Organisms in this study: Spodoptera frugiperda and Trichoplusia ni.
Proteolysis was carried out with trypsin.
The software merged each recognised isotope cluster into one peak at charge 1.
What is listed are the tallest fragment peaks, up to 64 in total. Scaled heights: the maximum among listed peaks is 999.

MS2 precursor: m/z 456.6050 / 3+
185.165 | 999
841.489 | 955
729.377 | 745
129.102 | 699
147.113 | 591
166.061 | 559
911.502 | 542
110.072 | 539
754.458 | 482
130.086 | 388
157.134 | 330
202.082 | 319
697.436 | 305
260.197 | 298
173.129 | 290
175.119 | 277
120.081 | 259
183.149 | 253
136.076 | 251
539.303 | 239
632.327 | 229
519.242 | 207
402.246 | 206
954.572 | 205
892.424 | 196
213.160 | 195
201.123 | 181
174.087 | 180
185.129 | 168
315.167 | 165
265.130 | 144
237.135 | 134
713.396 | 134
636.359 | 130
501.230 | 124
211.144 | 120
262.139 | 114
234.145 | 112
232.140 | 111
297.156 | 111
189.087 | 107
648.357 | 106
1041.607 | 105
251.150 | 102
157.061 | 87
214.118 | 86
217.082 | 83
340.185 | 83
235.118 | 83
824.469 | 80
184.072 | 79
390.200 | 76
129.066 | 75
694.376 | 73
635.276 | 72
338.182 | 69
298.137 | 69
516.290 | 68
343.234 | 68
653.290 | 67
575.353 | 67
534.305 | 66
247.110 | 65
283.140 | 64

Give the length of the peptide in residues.
13 residues.

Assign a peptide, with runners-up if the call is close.
LVNSLSGPTRPVK, 99%

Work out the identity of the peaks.
y1 147.113 | y3 343.234 | y6 697.436 | y7 754.458 | y8 841.489 | y9 954.572 | y10 1041.607 | b2 213.160 | y1-H2O 129.102 | y1-NH3 130.086 | y8-NH3 824.469 | a2 185.165 | internal NSL-H2O 297.156 | internal NSL 315.167

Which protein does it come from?
SFRICE_009900 (SFRICE_009900, A0A2H1V4I2, Spodoptera frugiperda), residues 52 to 64; the same sequence is also encoded elsewhere (other genes: 1).

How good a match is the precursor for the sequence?
Expected m/z 456.6050; deviation -0.1 ppm.

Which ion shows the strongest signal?
m/z 185.165 is a2: the first 2 residues (LV), charge 1+, minus CO.